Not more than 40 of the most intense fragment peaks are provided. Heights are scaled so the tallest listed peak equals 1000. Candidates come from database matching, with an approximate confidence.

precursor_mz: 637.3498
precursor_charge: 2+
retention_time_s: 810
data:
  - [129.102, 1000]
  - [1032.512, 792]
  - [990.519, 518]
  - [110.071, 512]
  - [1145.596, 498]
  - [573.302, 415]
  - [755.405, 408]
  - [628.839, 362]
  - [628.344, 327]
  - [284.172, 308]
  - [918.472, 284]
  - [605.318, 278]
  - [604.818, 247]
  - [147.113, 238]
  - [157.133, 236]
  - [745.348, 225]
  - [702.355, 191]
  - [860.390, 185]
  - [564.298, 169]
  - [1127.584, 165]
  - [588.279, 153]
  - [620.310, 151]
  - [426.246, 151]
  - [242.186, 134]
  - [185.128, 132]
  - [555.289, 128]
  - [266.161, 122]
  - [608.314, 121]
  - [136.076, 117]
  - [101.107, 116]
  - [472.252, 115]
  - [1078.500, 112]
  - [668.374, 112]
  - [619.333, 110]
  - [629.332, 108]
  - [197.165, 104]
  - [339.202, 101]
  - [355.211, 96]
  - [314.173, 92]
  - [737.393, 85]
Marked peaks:
- a1, 101.107
- Imm-H, 110.071
- y1-H2O, 129.102
- Imm-Y, 136.076
- y1, 147.113
- b2, 242.186
- y2-H2O, 266.161
- y2, 284.172
- int IEA, 314.173
- b3-NH3, 339.202
- y3, 355.211
- y4, 426.246
- y5, 555.289
- b10 2+, 564.298
- y10 2+, 573.302
- p-H2O 2+, 628.344
- p-NH3 2+, 628.839
- y6, 668.374
- y7-H2O, 737.393
- y7, 755.405
- y8, 918.472
- b9, 990.519
- y9, 1032.512
- b10, 1127.584
- y10, 1145.596
Peptide: KLNYSIEAAHK
How sure: confident, 99%
Next best: none found
Modified residues: none
Chemical formula: C57H92N16O17
Error: +1.9 ppm
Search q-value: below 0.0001
From protein: Phenylalanine 4-monooxygenase (Celly_0690, F0RBQ8)
Location: 253-263
Organism: Cellulophaga lytica
Neutral mass: 1272.685 Da
Order not shown by the fragments: none

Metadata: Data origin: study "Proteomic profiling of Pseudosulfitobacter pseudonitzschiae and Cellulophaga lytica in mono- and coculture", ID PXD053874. Organisms in this study: Cellulophaga lytica and Pseudosulfitobacter pseudonitzschiae. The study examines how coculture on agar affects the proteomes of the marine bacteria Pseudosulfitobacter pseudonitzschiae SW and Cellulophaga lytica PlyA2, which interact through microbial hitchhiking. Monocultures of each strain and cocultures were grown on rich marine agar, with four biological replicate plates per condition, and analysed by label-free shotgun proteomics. Conditions of this sample: material: cells from agar colonies; medium: RMAR agar (1.2% agar). Cleavage enzyme: trypsin. The instrument in this experiment was Orbitrap Exploris 480; ions were fragmented by HCD.